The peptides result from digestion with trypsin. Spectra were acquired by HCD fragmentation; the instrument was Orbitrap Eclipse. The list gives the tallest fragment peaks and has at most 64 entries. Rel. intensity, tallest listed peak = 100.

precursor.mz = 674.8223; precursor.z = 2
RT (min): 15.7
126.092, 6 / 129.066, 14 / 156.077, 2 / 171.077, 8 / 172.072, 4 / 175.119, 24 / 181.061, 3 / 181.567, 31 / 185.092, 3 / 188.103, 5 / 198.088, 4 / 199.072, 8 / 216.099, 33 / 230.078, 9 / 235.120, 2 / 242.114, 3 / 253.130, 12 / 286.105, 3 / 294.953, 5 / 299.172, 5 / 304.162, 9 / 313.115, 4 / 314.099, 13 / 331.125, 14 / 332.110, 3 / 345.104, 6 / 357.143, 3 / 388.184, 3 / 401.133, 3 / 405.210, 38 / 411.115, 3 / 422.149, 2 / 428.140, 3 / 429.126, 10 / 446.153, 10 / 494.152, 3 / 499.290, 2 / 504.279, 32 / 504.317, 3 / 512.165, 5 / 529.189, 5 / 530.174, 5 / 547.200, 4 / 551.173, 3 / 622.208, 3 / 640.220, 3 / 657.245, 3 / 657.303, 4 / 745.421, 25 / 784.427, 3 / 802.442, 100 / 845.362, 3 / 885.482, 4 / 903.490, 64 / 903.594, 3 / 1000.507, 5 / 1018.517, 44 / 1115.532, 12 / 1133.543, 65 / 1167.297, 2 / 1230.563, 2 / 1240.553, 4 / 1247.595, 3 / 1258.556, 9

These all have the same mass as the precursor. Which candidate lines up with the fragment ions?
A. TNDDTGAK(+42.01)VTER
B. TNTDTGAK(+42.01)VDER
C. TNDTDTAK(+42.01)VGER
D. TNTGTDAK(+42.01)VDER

TNDDTGAK(+42.01)VTER, labeled A.

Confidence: 0.99
Assigned peaks:
imm(K(ac)-NH3)	126.092
internal GA	129.066
y1	175.119
a2	188.103
b2-H2O	198.088
b2-NH3	199.072
b2	216.099
internal ND	230.078
internal GAK(+42.01)	299.172
y2	304.162
b3-H2O	313.115
b3-NH3	314.099
b3	331.125
internal DDT	332.110
internal NDD	345.104
y3-NH3	388.184
y3	405.210
b4-H2O	428.140
b4-NH3	429.126
b4	446.153
y4	504.279
b5-H2O	529.189
b5-NH3	530.174
b5	547.200
b7-H2O	657.245
y6	745.421
y7-H2O	784.427
y7	802.442
b8	845.362
y8-H2O	885.482
y8	903.490
y9-H2O	1000.507
y9	1018.517
y10-H2O	1115.532
y10	1133.543
y11-NH3	1230.563
y11	1247.595